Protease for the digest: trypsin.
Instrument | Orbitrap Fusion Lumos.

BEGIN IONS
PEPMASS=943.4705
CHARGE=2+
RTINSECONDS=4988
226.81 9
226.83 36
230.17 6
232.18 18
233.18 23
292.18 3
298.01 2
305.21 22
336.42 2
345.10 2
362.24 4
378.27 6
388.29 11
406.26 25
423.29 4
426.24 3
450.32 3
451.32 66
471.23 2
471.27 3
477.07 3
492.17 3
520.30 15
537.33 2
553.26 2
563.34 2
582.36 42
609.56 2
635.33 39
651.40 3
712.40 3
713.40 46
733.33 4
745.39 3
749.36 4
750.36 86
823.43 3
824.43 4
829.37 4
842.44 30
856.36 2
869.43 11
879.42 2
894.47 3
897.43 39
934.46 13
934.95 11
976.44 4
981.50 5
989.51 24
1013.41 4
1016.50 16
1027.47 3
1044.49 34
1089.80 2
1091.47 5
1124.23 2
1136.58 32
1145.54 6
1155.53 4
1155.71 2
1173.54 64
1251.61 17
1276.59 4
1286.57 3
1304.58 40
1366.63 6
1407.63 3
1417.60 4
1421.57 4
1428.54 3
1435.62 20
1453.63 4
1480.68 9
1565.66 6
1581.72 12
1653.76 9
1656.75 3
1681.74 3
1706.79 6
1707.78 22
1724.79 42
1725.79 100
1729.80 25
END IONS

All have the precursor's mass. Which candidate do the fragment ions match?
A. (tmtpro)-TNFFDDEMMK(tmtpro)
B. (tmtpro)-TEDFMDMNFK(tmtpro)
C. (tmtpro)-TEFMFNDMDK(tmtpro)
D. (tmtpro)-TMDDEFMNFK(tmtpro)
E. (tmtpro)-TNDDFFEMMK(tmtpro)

Answer: E

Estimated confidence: 0.99
Ion assignments:
whole tag 305.21
internal-NDD 345.10
a1 378.27
b1 406.26
y1 451.32
internal-NDDF 492.17
b2 520.30
y2 582.36
b3 635.33
y3 713.40
b4-NH3 733.33
b4 750.36
y4-H2O 824.43
y4 842.44
a5 869.43
b5-H2O 879.42
b5 897.43
prec-H2O^2+ 934.46
prec-NH3^2+ 934.95
y5 989.51
a6 1016.50
b6-NH3 1027.47
b6 1044.49
y6 1136.58
a7 1145.54
b7-H2O 1155.53
b7 1173.54
y7 1251.61
a8 1276.59
b8-H2O 1286.57
b8 1304.58
y8 1366.63
a9 1407.63
b9-H2O 1417.60
b9 1435.62
y9 1480.68